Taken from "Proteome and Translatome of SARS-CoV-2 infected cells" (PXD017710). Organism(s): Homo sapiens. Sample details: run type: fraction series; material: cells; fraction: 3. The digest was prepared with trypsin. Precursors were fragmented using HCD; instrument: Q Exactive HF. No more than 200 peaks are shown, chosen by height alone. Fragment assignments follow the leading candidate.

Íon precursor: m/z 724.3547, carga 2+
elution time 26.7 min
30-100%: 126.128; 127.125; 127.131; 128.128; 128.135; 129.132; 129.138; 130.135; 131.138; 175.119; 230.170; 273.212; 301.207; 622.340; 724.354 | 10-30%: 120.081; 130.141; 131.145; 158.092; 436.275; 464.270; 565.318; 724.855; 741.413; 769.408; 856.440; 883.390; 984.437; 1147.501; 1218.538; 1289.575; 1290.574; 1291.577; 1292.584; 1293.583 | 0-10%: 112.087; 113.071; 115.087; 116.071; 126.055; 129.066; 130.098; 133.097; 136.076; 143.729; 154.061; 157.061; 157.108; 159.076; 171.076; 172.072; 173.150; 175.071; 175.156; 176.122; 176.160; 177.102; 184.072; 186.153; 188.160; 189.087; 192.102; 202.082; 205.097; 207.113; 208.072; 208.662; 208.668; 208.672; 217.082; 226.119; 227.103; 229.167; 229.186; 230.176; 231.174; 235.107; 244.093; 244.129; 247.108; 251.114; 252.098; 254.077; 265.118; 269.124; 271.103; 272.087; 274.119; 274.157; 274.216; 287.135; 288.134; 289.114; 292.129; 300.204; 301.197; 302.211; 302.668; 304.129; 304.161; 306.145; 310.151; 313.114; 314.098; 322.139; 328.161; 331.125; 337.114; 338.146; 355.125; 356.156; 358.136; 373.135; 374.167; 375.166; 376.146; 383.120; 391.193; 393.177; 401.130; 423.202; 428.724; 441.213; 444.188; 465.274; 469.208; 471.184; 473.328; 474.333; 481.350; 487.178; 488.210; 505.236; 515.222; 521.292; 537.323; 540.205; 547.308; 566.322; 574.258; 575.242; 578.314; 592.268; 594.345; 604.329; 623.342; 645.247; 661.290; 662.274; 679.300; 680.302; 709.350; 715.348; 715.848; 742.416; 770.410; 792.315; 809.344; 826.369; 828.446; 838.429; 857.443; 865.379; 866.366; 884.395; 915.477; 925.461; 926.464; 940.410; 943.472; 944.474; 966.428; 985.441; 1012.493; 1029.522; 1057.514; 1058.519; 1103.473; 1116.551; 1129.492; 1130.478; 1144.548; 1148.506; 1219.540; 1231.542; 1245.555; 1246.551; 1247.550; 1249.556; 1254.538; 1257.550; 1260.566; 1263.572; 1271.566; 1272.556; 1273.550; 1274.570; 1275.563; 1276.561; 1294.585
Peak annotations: 175.119 is y1; 304.161 is y2; 391.193 is y3; 505.236 is y4; 592.268 is y5; 679.300 is y6; 826.369 is y7; 883.390 is y8; 984.437 is y9; 1147.501 is y10; 574.258 is y10^2; 301.207 is b1; 464.270 is b2; 565.318 is b3; 622.340 is b4; 769.408 is b5; 856.440 is b6; 943.472 is b7; 1057.514 is b8; 1144.548 is b9; 157.108 is y1-H2O; 158.092 is y1-NH3; 287.135 is y2-NH3; 374.167 is y3-NH3; 488.210 is y4-NH3; 575.242 is y5-NH3; 661.290 is y6-H2O; 662.274 is y6-NH3; 809.344 is y7-NH3; 865.379 is y8-H2O; 866.366 is y8-NH3; 966.428 is y9-H2O; 1129.492 is y10-H2O; 1130.478 is y10-NH3; 547.308 is b3-H2O; 604.329 is b4-H2O; 838.429 is b6-H2O; 925.461 is b7-H2O; 273.212 is a1; 436.275 is a2; 537.323 is a3; 594.345 is a4; 741.413 is a5; 828.446 is a6; 915.477 is a7; 1029.522 is a8; 1116.551 is a9; 715.348 is prec-H2O^2; 724.354 is prec^2; 157.061 is int(SS-H2O); 159.076 is int(TG); 175.071 is int(SS); 177.102 is int(GF-CO); 184.072 is int(SN-H2O); 189.087 is int(SE-CO); 202.082 is int(SN); 205.097 is int(GF); 207.113 is int(FS-CO); 217.082 is int(SE); 235.107 is int(FS); 247.108 is int(YT-H2O); 265.118 is int(YT); 271.103 is int(SSN-H2O); 274.119 is int(GFS-H2O); 288.134 is int(TGF-H2O); 289.114 is int(SSN); 292.129 is int(GFS); 304.129 is int(YTG-H2O); 306.145 is int(TGF); 313.114 is int(NSE-H2O); 322.139 is int(YTG); 331.125 is int(NSE); 376.146 is int(SSNS); 393.177 is int(TGFS); 469.208 is int(YTGF); 112.087 is imm R-NH3; 120.081 is imm F; 136.076 is imm Y; 230.170 is cleaved tag; 126.128 is reporter ion; 127.125 is reporter ion; 127.131 is reporter ion; 128.128 is reporter ion; 128.135 is reporter ion; 129.132 is reporter ion; 129.138 is reporter ion; 130.135 is reporter ion; 130.141 is reporter ion; 131.138 is reporter ion; 131.145 is reporter ion; 176.122 is y1 13C; 231.174 is cleaved tag 13C; 274.216 is a1 13C; 302.211 is b1 13C; 375.166 is y3-NH3 13C; 465.274 is b2 13C; 566.322 is b3 13C; 623.342 is b4 13C; 680.302 is y6 13C; 715.848 is prec-H2O^2 13C; 724.855 is prec^2 13C; 742.416 is a5 13C; 770.410 is b5 13C; 857.443 is b6 13C; 884.395 is y8 13C; 926.464 is b7-H2O 13C; 944.474 is b7 13C; 985.441 is y9 13C; 1058.519 is b8 13C; 1148.506 is y10 13C
Top candidate: (tmt)-AYTGFSSNSER [confident]
Modifications: a TMT 6/10/11-plex tag on the N-terminus
Chemical formula: C59[13C]4H95N16[15N]O22
Bond coverage: 10 of 10
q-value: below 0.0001
Protein's organism: Homo sapiens
Precursor neutral mass: 1446.695 Da
Residues whose order the peaks leave open: none